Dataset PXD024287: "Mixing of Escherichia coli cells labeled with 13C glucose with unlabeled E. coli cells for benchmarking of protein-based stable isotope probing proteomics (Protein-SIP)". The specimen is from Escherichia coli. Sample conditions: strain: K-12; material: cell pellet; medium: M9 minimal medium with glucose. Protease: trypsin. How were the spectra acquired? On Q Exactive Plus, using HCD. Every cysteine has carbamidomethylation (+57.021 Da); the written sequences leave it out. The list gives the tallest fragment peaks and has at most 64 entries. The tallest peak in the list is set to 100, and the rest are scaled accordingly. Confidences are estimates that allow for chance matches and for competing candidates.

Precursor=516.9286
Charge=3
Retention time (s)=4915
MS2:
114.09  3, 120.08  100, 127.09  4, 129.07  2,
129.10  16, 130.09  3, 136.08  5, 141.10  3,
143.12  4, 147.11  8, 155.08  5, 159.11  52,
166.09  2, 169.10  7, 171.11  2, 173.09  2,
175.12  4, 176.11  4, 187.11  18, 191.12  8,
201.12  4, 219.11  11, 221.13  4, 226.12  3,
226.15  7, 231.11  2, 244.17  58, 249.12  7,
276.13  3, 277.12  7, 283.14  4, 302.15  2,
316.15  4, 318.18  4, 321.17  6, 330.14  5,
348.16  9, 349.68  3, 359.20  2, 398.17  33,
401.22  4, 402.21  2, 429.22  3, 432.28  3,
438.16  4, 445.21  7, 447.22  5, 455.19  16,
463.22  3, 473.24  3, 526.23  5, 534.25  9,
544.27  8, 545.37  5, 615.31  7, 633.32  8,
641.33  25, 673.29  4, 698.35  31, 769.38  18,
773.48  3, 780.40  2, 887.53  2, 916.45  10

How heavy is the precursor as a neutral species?
1547.764 Da. Working: subtract the proton mass 1.00728 from the m/z, then multiply by 3.

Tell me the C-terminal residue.
Lysine, K.

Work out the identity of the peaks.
[(147.11, "y1"), (244.17, "y2"), (473.24, "y4"), (544.27, "y5"), (641.33, "y6"), (321.17, "y6++"), (698.35, "y7"), (349.68, "y7++"), (769.38, "y8"), (916.45, "y9"), (187.11, "b2"), (316.15, "b3"), (463.22, "b4"), (534.25, "b5"), (633.32, "b6"), (780.40, "b7"), (129.10, "y1-H2O"), (130.09, "y1-NH3"), (226.15, "y2-H2O"), (169.10, "b2-H2O"), (445.21, "b4-H2O"), (615.31, "b6-H2O"), (159.11, "a2"), (127.09, "GP-CO internal"), (129.07, "AG internal"), (143.12, "AV-CO internal"), (155.08, "GP internal"), (171.11, "AV internal"), (191.12, "FA-CO internal"), (219.11, "FA internal"), (226.12, "AGP internal"), (249.12, "EF-CO internal"), (276.13, "FAG internal"), (277.12, "EF internal"), (283.14, "PAN internal"), (318.18, "FAV internal"), (330.14, "EFA-H2O internal"), (348.16, "EFA internal"), (398.17, "PAND internal"), (447.22, "VEFA internal"), (120.08, "Imm-F")]

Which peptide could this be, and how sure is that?
- SVEFAVFAGPANDPK (almost certain)